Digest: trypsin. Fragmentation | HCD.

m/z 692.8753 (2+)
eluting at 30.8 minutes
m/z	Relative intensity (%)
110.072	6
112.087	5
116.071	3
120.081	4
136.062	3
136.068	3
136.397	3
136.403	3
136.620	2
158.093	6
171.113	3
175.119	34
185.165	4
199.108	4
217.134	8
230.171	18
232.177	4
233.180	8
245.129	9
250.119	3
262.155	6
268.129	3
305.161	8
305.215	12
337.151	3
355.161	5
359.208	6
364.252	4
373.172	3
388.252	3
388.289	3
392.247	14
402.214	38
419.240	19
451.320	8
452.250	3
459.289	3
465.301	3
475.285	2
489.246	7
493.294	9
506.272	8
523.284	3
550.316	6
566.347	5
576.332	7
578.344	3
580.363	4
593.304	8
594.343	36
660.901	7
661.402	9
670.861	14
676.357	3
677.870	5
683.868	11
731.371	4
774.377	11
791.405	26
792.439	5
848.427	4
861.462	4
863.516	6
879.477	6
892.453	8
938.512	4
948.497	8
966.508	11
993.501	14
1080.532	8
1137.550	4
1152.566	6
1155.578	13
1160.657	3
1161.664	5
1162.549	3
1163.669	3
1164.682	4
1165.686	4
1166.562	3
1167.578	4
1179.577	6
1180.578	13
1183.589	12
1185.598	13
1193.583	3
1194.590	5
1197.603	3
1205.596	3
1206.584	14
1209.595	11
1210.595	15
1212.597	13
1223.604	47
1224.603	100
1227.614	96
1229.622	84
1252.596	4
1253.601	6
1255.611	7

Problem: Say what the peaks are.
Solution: 402.214 = y3-17, 594.343 = b3, 175.119 = y1, 791.405 = y7, 419.240 = y3, 392.247 = b1, 993.501 = y9, 305.215 = cleaved tag, 683.868 = p-18^2, 774.377 = y7-17, 966.508 = b7, 493.294 = b2, 506.272 = y4, 892.453 = y8, 593.304 = y5, 948.497 = b7-18, 305.161 = y2-17, 489.246 = y4-17, 576.332 = b3-18, 158.093 = y1-17, 879.477 = b6, 566.347 = a3, 792.439 = b5, 112.087 = Imm-R-17, 120.081 = Imm-F, 938.512 = a7, 861.462 = b6-18, 364.252 = a1, 373.172 = internal PTSS, 465.301 = a2, 475.285 = b2-18

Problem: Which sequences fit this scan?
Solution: [+304.2071]-STTPTSSPFR
Est. probability: 99%
Not ruled out: nothing close

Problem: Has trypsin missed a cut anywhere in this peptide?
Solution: None present.

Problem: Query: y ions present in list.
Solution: y1, y3, y4, y5, y7, y8 and y9.

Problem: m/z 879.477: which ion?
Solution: What appears at m/z 879.477 is b6, namely the first 6 residues (STTPTS), charge 1+.

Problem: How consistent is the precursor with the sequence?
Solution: The expected m/z is 692.8732, making the error +3.0 ppm.